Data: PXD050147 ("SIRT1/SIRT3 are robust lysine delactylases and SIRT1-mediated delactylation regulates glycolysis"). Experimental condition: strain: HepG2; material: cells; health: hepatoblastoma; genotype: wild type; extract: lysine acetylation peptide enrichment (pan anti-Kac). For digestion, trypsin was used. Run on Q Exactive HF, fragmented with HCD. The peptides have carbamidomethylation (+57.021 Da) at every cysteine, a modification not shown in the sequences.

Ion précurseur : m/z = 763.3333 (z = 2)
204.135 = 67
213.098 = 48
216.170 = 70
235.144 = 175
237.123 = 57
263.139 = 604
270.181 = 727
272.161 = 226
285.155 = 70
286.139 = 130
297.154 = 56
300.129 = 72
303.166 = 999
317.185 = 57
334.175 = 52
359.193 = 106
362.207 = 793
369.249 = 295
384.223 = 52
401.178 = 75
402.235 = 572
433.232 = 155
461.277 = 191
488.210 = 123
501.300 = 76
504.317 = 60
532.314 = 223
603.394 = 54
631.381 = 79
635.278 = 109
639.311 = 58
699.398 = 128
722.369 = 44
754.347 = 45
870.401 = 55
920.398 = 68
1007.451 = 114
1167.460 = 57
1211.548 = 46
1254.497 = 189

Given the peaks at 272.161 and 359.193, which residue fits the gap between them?
The step is 87.032; serine (S) has residue mass 87.032 and matches it.

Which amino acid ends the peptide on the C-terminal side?
It is histidine (H).

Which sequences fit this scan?
TK(ac)SCSGVEFSTSGH (very high, 99%)

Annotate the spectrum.
y2 213.098, y3 300.129, y4 401.178, y5 488.210, y6 635.278, y9 920.398, y10 1007.451, y11 1167.460, y12 1254.497, b2 272.161, b3 359.193